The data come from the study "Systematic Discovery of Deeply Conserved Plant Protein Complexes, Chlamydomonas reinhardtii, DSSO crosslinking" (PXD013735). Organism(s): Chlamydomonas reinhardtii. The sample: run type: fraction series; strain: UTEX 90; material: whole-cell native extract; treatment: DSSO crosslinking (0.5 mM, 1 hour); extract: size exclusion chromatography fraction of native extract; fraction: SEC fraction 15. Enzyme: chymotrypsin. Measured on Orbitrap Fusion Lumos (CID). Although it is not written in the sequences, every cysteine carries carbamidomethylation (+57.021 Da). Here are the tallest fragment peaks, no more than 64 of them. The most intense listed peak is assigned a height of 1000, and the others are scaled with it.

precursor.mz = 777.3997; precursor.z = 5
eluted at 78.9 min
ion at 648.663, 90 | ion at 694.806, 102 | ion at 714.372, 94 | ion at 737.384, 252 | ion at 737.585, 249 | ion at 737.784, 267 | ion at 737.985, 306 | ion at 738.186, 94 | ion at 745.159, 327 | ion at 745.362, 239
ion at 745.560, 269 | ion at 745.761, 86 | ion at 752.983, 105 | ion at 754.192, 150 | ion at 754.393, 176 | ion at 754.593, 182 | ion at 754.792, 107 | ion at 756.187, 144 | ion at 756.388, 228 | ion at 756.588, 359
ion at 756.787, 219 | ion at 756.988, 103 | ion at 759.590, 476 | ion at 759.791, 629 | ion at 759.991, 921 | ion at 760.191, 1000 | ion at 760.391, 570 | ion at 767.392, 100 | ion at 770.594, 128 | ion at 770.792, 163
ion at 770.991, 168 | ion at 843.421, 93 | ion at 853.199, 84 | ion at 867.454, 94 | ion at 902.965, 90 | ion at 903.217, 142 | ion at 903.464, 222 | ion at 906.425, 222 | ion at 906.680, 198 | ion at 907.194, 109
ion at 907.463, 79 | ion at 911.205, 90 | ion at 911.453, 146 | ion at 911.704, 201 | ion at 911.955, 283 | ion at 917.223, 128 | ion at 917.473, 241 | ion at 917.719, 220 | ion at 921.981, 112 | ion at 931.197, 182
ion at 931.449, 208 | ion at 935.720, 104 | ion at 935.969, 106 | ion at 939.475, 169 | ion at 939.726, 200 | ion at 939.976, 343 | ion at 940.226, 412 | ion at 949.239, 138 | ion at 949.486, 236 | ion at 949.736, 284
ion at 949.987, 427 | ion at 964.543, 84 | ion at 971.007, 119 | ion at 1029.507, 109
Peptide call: KLLSDEEVDALVKEIEEEKAAAEAAKRGGQQAGGSGQA (prob. 0.60)
Matched peaks:
- y19(2+), 843.421
- y20(2+), 907.463
- b9, 1029.507
- b17(2+), 971.007